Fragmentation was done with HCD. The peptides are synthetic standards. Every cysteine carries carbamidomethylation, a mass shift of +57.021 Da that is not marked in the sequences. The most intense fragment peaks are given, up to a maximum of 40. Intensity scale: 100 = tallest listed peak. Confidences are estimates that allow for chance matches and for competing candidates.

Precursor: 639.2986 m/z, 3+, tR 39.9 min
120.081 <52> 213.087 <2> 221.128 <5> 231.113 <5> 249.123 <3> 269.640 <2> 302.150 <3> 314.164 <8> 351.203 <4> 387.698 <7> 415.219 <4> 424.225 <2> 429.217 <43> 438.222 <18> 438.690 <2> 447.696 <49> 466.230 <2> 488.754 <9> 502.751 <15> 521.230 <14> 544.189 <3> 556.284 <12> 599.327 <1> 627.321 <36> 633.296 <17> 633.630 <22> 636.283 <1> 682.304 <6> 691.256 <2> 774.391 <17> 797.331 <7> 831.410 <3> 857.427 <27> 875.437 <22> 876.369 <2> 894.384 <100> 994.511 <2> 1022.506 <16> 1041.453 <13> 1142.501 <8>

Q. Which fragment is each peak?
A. {"351.203": "y3", "466.230": "y4", "682.304": "y6", "797.331": "y7", "894.384": "y8", "447.696": "y8++", "1041.453": "y9", "521.230": "y9++", "1142.501": "y10", "556.284": "b6", "627.321": "b7", "314.164": "b7++", "774.391": "b8", "387.698": "b8++", "875.437": "b9", "438.222": "b9++", "1022.506": "b10", "876.369": "y8-H2O", "438.690": "y8-H2O++", "636.283": "y11-H2O++", "269.640": "b6-H2O++", "857.427": "b9-H2O", "429.217": "b9-H2O++", "502.751": "b10-H2O++", "599.327": "a7", "994.511": "a10", "633.296": "p-H2O+++", "633.630": "p-NH3+++", "213.087": "internal PD", "221.128": "internal FT-CO", "231.113": "internal FT-H2O", "249.123": "internal FT", "544.189": "internal PDTDD", "691.256": "internal PDTDDF", "120.081": "F immonium"}

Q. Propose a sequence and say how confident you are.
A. RGSPSAAFTFPDTDDFGK
ID confidence: 99%

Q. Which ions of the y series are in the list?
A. y3, y4, y6, y7, y8, y9 and y10.

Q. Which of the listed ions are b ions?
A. b6, b7, b8, b9 and b10.

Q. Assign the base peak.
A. The ion y8 accounts for m/z 894.384: the last 8 residues (PDTDDFGK), charge 1+.

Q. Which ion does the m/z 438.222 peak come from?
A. The ion at m/z 438.222 is b9++, corresponding to the first 9 residues (RGSPSAAFT), charge 2+.